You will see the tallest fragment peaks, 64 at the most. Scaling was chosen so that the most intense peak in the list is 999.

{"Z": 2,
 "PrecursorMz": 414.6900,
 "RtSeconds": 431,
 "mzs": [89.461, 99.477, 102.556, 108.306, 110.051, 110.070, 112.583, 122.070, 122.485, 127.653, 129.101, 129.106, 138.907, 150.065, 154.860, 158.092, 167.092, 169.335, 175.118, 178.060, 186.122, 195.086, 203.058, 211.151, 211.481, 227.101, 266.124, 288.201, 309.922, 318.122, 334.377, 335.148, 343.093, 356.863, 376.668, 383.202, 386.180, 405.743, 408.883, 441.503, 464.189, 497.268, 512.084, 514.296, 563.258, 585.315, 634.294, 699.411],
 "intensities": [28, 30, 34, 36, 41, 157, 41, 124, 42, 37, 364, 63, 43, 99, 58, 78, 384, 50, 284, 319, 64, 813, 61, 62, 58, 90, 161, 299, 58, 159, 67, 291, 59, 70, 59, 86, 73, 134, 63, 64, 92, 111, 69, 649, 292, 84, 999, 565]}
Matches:
  GHAVEC[Carbamidomethyl]R | near certain, 99%
Mods: carbamidomethylation on C6
Formula: C32H53N13O11S
Error: -6.5 ppm
Matched intensity: 48%
Cleavages seen: 6 of 6
Neutral mass: 827.365 Da
Matched peaks:
- 110.07: Imm-H
- 158.09: y1-17
- 167.09: a2
- 175.12: y1
- 195.09: b2
- 266.12: b3
- 318.12: y2-17
- 335.15: y2
- 386.18: y6^2+
- 464.19: y3
- 563.26: y4
- 634.29: y5

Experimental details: The protein sample was treated with trypsin for digestion. How were the spectra acquired? On Orbitrap Fusion Lumos, using HCD.